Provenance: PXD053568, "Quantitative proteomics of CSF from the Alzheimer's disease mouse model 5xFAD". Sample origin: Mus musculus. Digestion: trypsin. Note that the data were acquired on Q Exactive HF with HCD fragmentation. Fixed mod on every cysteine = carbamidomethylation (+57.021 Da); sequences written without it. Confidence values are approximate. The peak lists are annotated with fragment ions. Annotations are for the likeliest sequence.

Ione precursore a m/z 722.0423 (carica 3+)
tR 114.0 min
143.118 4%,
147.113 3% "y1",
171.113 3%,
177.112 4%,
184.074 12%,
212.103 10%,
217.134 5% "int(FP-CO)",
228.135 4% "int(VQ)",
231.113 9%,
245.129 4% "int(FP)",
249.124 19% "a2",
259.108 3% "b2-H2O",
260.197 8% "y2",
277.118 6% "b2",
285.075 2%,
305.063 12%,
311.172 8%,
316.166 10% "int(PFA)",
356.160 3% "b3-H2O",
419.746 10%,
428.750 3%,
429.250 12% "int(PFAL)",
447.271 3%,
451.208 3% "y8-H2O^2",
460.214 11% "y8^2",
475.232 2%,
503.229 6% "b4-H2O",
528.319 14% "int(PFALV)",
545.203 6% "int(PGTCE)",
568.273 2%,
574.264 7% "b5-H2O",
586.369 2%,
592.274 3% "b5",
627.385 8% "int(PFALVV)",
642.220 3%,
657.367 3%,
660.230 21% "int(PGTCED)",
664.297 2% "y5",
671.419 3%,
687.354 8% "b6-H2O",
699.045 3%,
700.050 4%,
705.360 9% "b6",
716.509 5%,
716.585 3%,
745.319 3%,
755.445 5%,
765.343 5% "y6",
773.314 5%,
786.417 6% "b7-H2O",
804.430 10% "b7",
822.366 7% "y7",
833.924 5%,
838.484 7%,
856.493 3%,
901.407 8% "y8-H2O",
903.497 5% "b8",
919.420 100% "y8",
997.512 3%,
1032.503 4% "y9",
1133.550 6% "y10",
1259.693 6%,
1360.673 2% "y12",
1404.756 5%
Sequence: EFPFALVVQTLPGTCEDLK
Confidence: high
Monoisotopic mass: 2163.0922 Da; Explained intensity: 68%; Backbone bonds with an ion: 13 of 18; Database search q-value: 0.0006; Species: Mus musculus; Neutral mass: 2163.105 Da